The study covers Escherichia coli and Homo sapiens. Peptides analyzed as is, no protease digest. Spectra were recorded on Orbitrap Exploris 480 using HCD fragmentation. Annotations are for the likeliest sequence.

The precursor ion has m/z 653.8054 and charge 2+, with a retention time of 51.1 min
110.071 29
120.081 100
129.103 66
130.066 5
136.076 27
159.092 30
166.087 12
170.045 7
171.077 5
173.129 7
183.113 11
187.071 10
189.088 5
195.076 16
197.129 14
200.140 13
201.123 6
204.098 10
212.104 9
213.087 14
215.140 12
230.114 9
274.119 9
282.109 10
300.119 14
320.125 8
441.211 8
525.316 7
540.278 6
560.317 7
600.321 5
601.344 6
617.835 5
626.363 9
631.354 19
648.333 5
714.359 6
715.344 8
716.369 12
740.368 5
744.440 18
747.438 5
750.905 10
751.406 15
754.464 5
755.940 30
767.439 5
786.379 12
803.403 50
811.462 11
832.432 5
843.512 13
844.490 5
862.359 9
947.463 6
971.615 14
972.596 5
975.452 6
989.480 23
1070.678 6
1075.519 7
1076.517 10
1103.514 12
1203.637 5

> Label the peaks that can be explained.
204.098 -> y2+, 601.344 -> y5+, 716.369 -> y6+, 803.403 -> y7+, 989.480 -> y8+, 1076.517 -> y9+, 975.452 -> b8+, 1103.514 -> b9+, 187.071 -> y2-NH3+, 786.379 -> y7-NH3+, 213.087 -> b2-H2O+, 300.119 -> b3-H2O+, 947.463 -> a8+, 1075.519 -> a9+, 159.092 -> W immonium

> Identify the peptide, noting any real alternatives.
  (ac)-STSWSDRLQNA: 0.99
Likely also present: DGFQPNTQVKVIAATNRV/3 at m/z 653.35, with 320.125 -> b3+, 560.317 -> y5+, 631.354 -> y6+, 744.440 -> y7+